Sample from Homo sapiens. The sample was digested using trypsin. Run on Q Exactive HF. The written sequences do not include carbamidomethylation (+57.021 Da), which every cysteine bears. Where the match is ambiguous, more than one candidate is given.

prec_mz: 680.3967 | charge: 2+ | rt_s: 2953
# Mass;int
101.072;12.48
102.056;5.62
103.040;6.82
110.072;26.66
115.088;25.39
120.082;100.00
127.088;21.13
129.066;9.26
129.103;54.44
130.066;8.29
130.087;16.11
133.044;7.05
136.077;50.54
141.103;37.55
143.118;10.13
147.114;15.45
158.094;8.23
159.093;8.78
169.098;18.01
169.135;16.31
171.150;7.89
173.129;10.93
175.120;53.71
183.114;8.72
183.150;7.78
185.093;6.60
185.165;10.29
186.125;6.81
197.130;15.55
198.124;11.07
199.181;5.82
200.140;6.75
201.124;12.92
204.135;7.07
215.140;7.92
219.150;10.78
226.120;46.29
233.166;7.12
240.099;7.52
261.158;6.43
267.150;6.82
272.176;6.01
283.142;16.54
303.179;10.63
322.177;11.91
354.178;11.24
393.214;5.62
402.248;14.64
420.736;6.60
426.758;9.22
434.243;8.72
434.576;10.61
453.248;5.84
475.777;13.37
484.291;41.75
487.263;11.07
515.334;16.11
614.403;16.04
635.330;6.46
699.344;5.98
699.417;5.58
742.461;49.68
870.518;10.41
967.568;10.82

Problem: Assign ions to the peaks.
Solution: 101.07 (imm Q), 158.09 (y1-NH3), 175.12 (y1), 197.13 (a2), 283.14 (PQG internal), 303.18 (y2), 322.18 (b3), 354.18 (APQG internal), 393.21 (b4), 402.25 (y3), 453.25 (PQGAV internal), 475.78 (y9-NH3^2), 484.29 (y9^2), 515.33 (y4), 614.40 (y5), 742.46 (y7), 870.52 (y8), 967.57 (y9)

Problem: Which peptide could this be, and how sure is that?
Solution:
1. [Gln->pyro-Glu]-QIPAPQGAVLVQR	confident, 99%

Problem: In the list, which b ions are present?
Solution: b3 and b4.